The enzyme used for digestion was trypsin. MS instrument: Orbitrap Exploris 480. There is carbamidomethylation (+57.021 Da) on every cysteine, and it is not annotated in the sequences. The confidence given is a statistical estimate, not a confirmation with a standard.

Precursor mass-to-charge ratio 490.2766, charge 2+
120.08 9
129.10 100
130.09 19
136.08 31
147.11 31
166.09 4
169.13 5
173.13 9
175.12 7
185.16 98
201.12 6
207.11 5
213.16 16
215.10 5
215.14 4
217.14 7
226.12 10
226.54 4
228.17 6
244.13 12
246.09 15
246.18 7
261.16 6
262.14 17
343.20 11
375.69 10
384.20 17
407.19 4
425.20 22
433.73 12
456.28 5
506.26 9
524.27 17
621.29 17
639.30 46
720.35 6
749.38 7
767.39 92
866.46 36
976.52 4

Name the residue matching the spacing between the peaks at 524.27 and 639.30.
Observed 115.03, residue mass 115.03, matched to aspartate (D).

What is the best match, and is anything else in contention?
1) IVKDVYDK | very strong, 99%

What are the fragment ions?
129.10 -> y1-H2O, 130.09 -> y1-NH3, 136.08 -> immonium Y, 147.11 -> y1, 185.16 -> a2, 213.16 -> b2, 215.10 -> internal-DV, 228.17 -> internal-VK, 244.13 -> y2-H2O, 262.14 -> y2, 343.20 -> internal-VKD, 375.69 -> y6-NH3++, 384.20 -> y6++, 407.19 -> y3-H2O, 425.20 -> y3, 433.73 -> y7++, 456.28 -> b4, 506.26 -> y4-H2O, 524.27 -> y4, 621.29 -> y5-H2O, 639.30 -> y5, 749.38 -> y6-H2O, 767.39 -> y6, 866.46 -> y7

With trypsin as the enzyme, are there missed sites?
1, C-terminal to K3.